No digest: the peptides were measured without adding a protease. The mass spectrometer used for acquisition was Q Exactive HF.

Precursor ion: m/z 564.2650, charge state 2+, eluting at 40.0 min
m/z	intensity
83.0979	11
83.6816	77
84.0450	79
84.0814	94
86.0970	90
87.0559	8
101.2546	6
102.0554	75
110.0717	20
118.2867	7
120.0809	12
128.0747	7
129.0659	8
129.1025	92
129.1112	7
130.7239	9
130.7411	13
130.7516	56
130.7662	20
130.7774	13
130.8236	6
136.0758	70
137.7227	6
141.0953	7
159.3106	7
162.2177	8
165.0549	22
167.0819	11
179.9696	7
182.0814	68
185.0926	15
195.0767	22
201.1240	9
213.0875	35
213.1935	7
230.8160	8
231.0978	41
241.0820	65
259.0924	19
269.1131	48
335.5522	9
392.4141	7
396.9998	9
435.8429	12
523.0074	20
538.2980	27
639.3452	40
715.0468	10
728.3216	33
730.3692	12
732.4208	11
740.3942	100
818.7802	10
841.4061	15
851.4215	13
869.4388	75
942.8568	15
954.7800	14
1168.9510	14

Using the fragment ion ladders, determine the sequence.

The precursor appears at m/z 564.2650 with charge 2+; its neutral mass is 1126.515 Da.

The y ladder begins at 19.018 (water plus a proton) and is read from the C-terminus:
y1 182.0814: +163.0636 = Y
y2 269.1131: +87.0317 = S
y4 538.2980: +269.1849 = a gap that may be L/I + R (this step gives no order)
y5 639.3452: +101.0472 = T
y6 740.3942: +101.0490 = T
y7 869.4388: +129.0446 = E
The whole peptide (MH+) lies 258.08 above the last y ion, matching tentatively E + E

Sequence with mass gaps: [258.08 Da]ETT[269.1849 Da]SY.

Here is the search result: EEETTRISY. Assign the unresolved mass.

- EE: calculated 258.085, observed 258.08
- RI: calculated 269.185, observed 269.1849
Calculated mass 1126.514 Da; observed 1126.515 Da.

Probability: 99%
Annotated peaks:
| m/z | ion |
|---|---|
| 740.3942 | y6 |
| 86.0970 | L/I immonium |
| 84.0450 | E-H2O immonium |
| 869.4388 | y7 |
| 102.0554 | a1 |
| 136.0758 | Y immonium |
| 182.0814 | y1 |
| 241.0820 | b2-H2O |
| 269.1131 | y2 |
| 231.0978 | a2 |
| 639.3452 | y5 |
| 728.3216 | b6-H2O |
| 538.2980 | y4 |
| 259.0924 | b2 |
| 841.4061 | b7-H2O |
| 851.4215 | y7-H2O |
| 201.1240 | internal IS |